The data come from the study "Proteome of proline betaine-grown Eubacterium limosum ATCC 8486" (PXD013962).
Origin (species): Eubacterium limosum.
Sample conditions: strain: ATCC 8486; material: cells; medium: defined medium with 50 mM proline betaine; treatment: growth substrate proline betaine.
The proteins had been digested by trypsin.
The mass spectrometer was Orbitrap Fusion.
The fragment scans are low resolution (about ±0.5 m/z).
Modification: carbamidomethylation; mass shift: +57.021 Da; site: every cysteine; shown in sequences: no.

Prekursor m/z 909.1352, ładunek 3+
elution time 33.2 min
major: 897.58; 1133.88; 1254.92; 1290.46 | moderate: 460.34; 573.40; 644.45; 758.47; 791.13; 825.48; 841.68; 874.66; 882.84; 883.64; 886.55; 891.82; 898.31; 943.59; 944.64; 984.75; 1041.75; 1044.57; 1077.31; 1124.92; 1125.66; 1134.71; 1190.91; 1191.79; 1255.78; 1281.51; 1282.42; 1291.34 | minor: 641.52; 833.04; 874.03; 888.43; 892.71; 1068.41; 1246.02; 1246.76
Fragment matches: y4+ at 460.34, y5+ at 573.40, y6+ at 644.45, y7+ at 758.47, y8+ at 886.55, y9+ at 943.59, y10+ at 1044.57, b12++ at 641.52, b15++ at 791.13, b16++ at 841.68, b17++ at 891.82, b19++ at 984.75, b20++ at 1041.75, b21++ at 1077.31, b22++ at 1133.88, b23++ at 1190.91, b24++ at 1254.92, b25++ at 1290.46, b8-NH3+ at 825.48, b22-H2O++ at 1124.92, b24-H2O++ or b24-NH3++ at 1246.02, y9+ isotope at 944.64
Candidates, best first:
1. EGQGFSVHNLLVLDATTGQNALNQAK | 90%
Elemental formula: C117H189N35O40
Monoisotopic mass: 2724.3831 Da
Bond coverage: 12 of 25
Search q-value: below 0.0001
Species: Eubacterium limosum
Stretches of unproven order: E1-V12, L13-A15